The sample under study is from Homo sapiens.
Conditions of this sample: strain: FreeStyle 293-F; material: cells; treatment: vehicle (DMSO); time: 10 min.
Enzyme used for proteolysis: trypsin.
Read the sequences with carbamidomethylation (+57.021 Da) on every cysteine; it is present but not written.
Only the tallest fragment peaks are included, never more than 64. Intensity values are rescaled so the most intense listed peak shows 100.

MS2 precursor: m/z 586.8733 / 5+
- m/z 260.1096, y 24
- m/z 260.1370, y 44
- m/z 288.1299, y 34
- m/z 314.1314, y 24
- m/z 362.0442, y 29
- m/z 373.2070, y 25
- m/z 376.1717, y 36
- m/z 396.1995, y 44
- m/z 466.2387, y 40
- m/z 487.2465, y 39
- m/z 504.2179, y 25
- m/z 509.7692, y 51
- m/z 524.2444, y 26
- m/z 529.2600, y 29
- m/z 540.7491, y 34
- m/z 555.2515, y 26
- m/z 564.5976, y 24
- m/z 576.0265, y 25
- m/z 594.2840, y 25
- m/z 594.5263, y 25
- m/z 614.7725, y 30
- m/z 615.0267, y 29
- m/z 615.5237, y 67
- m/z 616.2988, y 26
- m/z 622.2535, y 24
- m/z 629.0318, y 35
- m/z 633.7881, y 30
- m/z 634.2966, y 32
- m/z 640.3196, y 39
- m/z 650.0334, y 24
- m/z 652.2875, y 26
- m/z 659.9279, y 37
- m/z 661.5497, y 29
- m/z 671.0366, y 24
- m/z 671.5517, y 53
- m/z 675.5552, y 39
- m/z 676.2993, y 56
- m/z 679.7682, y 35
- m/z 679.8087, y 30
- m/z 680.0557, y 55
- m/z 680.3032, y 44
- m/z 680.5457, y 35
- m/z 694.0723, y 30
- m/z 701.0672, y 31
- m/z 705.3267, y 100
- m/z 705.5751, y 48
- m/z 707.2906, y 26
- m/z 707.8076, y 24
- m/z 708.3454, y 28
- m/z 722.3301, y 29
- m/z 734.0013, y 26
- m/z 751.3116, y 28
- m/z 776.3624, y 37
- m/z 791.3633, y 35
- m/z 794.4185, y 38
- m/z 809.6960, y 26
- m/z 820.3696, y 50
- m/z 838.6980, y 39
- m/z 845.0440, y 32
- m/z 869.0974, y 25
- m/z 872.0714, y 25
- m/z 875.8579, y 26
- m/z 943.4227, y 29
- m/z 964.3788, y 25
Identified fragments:
529.26: y6
794.42: y8 +HK
466.24: y9++ +H
640.32: y13++
791.36: y22+++
820.37: y23+++ +S
Candidates, best first:
- LTWASHEKMHEGDEGPGHHHKPGLGEG (60%)
Precursor neutral mass: 2929.330 Da